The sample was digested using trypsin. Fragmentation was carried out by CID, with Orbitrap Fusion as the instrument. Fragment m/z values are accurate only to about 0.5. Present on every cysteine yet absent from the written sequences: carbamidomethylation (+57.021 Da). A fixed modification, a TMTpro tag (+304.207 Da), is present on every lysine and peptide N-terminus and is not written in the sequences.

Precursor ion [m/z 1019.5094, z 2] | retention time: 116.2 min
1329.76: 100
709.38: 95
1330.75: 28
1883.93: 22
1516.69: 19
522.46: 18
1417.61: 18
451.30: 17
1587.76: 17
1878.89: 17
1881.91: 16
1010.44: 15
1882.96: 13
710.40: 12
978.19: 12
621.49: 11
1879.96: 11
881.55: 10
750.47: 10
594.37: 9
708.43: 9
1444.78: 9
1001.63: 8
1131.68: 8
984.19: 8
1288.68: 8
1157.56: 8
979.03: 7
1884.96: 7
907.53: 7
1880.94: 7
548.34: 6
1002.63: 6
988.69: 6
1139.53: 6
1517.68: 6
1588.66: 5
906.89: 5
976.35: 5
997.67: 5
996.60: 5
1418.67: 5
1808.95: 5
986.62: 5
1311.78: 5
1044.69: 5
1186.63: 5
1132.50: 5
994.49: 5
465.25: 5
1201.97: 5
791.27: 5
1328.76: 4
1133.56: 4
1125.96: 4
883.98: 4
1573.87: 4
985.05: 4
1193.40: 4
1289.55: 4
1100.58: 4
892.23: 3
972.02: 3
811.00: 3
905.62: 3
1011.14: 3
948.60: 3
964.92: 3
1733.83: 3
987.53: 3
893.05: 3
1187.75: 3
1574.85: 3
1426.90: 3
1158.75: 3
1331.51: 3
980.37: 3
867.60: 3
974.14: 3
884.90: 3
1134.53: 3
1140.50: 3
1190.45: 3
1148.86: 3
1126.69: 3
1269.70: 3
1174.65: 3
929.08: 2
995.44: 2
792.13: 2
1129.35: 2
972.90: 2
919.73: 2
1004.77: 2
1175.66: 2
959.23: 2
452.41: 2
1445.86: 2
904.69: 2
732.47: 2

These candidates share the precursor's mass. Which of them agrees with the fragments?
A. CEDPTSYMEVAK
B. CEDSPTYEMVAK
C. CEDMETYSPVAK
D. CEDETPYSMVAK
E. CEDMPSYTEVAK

Best fit: A

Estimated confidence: 99%
Fragment annotation: 451.30 is y1+, 522.46 is y2+, 621.49 is y3+, 750.47 is y4+, 881.55 is y5+, 1044.69 is y6+, 1131.68 is y7+, 1329.76 is y9+, 1444.78 is y10+, 1573.87 is y11+, 465.25 is b1+, 594.37 is b2+, 709.38 is b3+, 907.53 is b5+, 994.49 is b6+, 1157.56 is b7+, 1288.68 is b8+, 1417.61 is b9+, 1516.69 is b10+, 1587.76 is b11+, 732.47 is y4-H2O+, 1311.78 is y9-H2O+, 1139.53 is b7-H2O+, 1010.44 is precursor-H2O++, 452.41 is y1+ 13C, 710.40 is b3+ 13C, 995.44 is b6+ 13C, 1132.50 is y7+ 13C, 1140.50 is b7-H2O+ 13C, 1158.75 is b7+ 13C, 1289.55 is b8+ 13C, 1330.75 is y9+ 13C, 1418.67 is b9+ 13C, 1445.86 is y10+ 13C, 1517.68 is b10+ 13C, 1574.85 is y11+ 13C, 1588.66 is b11+ 13C